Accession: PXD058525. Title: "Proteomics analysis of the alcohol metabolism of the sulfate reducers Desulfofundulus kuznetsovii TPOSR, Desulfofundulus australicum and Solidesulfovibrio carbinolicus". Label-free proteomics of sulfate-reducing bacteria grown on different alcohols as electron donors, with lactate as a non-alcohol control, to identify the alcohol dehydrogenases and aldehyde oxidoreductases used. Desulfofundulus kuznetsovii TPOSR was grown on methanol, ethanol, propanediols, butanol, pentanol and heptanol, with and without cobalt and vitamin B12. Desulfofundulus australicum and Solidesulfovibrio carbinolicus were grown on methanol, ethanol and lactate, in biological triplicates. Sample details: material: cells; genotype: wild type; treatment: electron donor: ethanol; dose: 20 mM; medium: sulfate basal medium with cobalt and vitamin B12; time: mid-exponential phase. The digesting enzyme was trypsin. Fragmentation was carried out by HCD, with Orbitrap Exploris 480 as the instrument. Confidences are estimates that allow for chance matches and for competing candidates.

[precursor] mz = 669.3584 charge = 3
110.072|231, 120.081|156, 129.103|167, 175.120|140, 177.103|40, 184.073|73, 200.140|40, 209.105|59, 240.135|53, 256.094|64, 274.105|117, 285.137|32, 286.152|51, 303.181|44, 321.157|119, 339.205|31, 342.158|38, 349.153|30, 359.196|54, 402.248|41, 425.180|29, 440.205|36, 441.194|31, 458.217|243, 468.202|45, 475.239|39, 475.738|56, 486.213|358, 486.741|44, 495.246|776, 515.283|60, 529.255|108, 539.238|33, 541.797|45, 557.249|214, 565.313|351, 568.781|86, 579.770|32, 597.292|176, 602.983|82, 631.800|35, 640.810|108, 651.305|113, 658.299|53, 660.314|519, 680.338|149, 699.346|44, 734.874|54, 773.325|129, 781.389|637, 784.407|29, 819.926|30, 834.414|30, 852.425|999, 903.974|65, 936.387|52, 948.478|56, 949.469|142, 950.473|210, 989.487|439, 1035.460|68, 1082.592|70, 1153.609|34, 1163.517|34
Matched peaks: {"y5": 515.283, "y11": 1082.592, "y11(2+)": 541.797, "y12 +A": 1153.609, "y14(2+) +ED": 699.346, "y15(2+) +A": 734.874, "y16(2+) +V": 784.407, "y17(2+) +A": 819.926, "y19(2+) +PA": 903.974, "y19(3+)": 602.983, "b2 +AK": 200.140, "y1-H2O": 129.103}
Proposed peptide: AKPAAVAEDAPAEAAKPAEAK
Confidence in the match: 70%
Close rivals: something else, 30%